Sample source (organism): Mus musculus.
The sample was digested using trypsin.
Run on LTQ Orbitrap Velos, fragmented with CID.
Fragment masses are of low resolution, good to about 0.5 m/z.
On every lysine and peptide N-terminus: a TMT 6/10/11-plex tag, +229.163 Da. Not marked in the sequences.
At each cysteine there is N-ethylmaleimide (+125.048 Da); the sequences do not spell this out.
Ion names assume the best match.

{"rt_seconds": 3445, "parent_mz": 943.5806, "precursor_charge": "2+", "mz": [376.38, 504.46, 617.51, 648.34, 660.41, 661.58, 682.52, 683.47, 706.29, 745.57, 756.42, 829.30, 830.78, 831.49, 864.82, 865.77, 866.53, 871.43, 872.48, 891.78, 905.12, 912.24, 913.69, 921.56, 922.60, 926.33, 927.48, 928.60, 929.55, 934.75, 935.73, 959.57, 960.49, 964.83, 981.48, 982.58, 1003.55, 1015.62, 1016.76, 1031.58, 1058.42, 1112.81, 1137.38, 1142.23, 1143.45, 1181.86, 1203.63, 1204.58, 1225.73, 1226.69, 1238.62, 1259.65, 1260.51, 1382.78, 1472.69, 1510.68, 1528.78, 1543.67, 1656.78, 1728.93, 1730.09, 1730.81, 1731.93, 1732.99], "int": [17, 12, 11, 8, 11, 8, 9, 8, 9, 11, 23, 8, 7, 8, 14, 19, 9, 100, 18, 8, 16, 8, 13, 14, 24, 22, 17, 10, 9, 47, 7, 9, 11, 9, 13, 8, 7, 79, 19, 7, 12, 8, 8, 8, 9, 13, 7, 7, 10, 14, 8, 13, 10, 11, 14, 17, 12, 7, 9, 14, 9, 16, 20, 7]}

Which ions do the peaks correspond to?
376.38 (y1) | 617.51 (y3) | 831.49 (y5) | 1015.62 (y7) | 1259.65 (y9) | 1528.78 (y11) | 756.42 (b4) | 871.43 (b5) | 1382.78 (b10) | 1112.81 (y8-H2O) | 934.75 (precursor-H2O++) | 872.48 (b5 iso1) | 1016.76 (y7 iso1) | 1260.51 (y9 iso1)

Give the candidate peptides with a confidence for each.
QRLEDLATLIQK, 99%

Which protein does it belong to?
Unconventional myosin-Ib (Myo1b, P46735), residues 702 to 713.

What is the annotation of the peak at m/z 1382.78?
The peak at m/z 1382.78 comes from b10, that is, the first 10 residues (QRLEDLATLI), charge 1+.